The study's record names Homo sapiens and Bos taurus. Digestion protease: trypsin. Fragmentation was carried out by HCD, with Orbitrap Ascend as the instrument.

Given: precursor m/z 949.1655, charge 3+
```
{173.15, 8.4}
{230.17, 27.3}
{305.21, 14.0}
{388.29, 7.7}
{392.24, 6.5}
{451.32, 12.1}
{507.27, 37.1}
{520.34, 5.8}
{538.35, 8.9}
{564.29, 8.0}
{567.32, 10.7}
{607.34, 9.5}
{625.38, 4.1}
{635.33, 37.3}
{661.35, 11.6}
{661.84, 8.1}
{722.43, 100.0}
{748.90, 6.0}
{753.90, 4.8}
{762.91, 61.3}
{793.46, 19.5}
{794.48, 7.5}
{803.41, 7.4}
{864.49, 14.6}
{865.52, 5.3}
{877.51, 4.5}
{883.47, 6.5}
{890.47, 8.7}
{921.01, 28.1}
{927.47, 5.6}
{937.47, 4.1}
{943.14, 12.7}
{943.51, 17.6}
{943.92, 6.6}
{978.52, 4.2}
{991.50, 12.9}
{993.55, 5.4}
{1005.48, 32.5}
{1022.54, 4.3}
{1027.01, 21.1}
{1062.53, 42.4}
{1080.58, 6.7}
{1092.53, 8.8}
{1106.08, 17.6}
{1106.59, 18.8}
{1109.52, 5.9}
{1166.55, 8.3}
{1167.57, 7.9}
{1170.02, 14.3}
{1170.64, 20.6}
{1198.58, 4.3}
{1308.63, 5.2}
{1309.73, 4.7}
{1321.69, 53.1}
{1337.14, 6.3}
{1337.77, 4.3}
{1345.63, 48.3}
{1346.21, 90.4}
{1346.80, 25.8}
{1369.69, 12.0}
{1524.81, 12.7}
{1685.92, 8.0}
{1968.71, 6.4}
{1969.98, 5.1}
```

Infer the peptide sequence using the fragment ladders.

The neutral mass of the precursor (m/z 949.1655, 3+) is 2844.475 Da.

The y series goes from the C-terminus, and its starting value is water plus a proton (19.018):
y1 451.32: +432.30 = K(+304.21)
y2 538.35: +87.03 = S
y3 625.38: +87.03 = S
y4 722.43: +97.05 = P
y5 793.46: +71.03 = A
y6 864.49: +71.03 = A
y7 993.55: +129.06 = E
y8 1080.58: +87.03 = S
y 1321.69: +241.11 = a gap, left open
Remainder from the last y ion to MH+: 1523.79 = a gap, left open

b ladder, starting at 1.007 for a proton, read from the N-terminus:
b1 392.24: +391.23 = S with the terminal +304.21
b2 507.27: +115.03 = D
b3 564.29: +57.02 = G
b4 635.33: +71.04 = A
b6 803.41: +168.08 = a gap, perhaps A + P
b8 1005.48: +202.07 = a gap, perhaps A + M, or D + S
b9 1092.53: +87.05 = S
b10 1524.81: +432.28 = K(+304.21)

The steps fix [+304.2071]-SDGA[gap 168.08][gap 202.07]SK[+304.2071][gap 241.11]SEAAPSSK[+304.2071], where a mass stands for residues that they leave open.

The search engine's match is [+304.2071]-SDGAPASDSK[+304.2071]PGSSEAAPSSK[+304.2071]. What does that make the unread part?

168.08 = PA (calculated 168.090)
202.07 = SD (calculated 202.059)
241.11 = PGS (calculated 241.106)
The peptide's calculated mass is 2844.492 Da.

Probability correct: 0.99
Peak annotations:
* 305.21 = tag ion
* 392.24 = b1
* 451.32 = y1
* 507.27 = b2
* 520.34 = y2-H2O
* 538.35 = y2
* 564.29 = b3
* 625.38 = y3
* 635.33 = b4
* 661.35 = y11(2+)
* 722.43 = y4
* 753.90 = b10-H2O(2+)
* 762.91 = b10(2+)
* 793.46 = y5
* 803.41 = b6
* 864.49 = y6
* 877.51 = y12(2+)
* 883.47 = b13(2+)
* 890.47 = b7
* 921.01 = y13(2+)
* 943.51 = parent-NH3(3+)
* 978.52 = y14(2+)
* 991.50 = b15(2+)
* 993.55 = y7
* 1005.48 = b8
* 1027.01 = b16(2+)
* 1062.53 = b17(2+)
* 1080.58 = y8
* 1092.53 = b9
* 1106.08 = y17(2+)
* 1321.69 = y11
* 1524.81 = b10